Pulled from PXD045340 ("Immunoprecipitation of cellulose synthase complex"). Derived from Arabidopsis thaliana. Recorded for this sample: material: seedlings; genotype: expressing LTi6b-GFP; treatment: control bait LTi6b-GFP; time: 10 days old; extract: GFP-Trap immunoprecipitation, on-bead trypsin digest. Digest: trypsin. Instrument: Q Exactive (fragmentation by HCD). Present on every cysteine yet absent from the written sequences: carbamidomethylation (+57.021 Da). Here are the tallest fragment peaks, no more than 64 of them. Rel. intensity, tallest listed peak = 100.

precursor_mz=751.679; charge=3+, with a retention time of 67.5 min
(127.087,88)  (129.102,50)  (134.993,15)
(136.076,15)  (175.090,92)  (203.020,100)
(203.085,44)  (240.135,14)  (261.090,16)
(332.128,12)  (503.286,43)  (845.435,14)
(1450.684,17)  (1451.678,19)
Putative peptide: AMEVDEKPTEDYNDIGGLEK (prob. 90%)
PTMs: none
Cleavages seen: 5 of 19
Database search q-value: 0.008
Peak assignments: a2+ = 175.090; y1-H2O+ = 129.102; b2+ = 203.085; y5+ = 503.286; y13+ M+1 = 1451.678; y13+ = 1450.684; int(ME) = 261.090; imm. Y = 136.076; y8+ = 845.435; b3+ = 332.128